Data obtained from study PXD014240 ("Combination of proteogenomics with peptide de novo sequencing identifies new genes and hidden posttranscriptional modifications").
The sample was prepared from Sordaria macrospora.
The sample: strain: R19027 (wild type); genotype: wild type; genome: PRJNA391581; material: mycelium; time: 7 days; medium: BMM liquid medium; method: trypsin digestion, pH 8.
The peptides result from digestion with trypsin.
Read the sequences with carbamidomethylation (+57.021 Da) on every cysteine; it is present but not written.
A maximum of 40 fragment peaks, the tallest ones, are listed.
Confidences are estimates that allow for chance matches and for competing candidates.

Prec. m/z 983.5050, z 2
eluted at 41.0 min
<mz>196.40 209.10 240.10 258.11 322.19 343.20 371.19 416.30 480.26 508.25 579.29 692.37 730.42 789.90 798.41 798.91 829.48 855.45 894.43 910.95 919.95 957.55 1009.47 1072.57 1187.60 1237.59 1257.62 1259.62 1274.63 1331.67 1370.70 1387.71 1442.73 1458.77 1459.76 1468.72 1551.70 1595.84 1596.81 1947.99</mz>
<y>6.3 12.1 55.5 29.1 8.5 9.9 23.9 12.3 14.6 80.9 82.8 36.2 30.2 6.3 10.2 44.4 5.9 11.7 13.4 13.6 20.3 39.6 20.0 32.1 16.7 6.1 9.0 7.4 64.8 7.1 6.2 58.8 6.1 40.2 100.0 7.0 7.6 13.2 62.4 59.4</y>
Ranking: {"[+42.0106]-SQIHALSDDQVGQELRK": "99%"}
Modified residues: acetylation on the N-terminus; Formula: C82H136N26O30; Monoisotopic mass: 1964.9916 Da; Intensity explained: 67%; Bond coverage: 11 of 16; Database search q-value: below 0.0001; Species: Sordaria macrospora; Measured neutral mass: 1964.995 Da
Annotated peaks: 579.29 b5 | 508.25 b4 | 1274.63 y11 | 1387.71 y12 | 240.10 b2-H2O | 1458.77 y13 | 957.55 y8 | 692.37 b6 | 1072.57 y9 | 730.42 y6 | 258.11 b2 | 371.19 b3 | 1009.47 b9 | 1187.60 y10 | 480.26 a4 | 894.43 b8 | 1595.84 y14 | 416.30 y3 | 209.10 internal-HA | 798.41 y14(2+) | 343.20 a3 | 1257.62 y11-NH3 | 322.19 internal-IHA | 789.90 y14-NH3(2+) | 1370.70 y12-NH3 | 829.48 y7